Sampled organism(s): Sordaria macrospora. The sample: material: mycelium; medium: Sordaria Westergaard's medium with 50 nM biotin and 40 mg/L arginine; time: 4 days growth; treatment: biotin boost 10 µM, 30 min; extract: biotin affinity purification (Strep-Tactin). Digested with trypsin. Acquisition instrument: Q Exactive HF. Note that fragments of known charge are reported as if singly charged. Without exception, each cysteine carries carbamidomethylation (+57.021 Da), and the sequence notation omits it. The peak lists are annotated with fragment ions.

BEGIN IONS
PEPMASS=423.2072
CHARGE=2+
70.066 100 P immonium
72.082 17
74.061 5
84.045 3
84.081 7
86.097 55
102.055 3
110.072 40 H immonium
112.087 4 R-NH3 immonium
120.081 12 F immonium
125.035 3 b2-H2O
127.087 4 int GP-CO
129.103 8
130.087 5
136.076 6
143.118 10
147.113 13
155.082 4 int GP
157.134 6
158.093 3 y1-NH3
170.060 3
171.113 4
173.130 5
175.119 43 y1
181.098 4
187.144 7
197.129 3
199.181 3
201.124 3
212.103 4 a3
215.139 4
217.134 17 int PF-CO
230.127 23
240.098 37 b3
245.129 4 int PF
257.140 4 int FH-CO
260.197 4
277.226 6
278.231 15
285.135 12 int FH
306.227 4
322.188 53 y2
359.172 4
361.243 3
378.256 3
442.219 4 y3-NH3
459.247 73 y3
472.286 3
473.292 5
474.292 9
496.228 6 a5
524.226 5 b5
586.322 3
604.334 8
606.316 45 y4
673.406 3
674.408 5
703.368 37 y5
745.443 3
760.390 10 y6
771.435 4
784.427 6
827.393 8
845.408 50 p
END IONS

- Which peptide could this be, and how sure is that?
  [Formyl]-GGPFHFR
P(correct): 90%

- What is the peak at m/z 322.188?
  For m/z 322.188, the assignment is y2: the last 2 residues (FR), charge 1+.

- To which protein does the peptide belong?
  60S ribosomal protein L16 (SMACR_03924, A0A8S9A469), residues 70 to 76.

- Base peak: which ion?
  The peak at m/z 70.066 comes from P immonium, that is, the immonium ion of proline.

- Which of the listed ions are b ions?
  b3 and b5.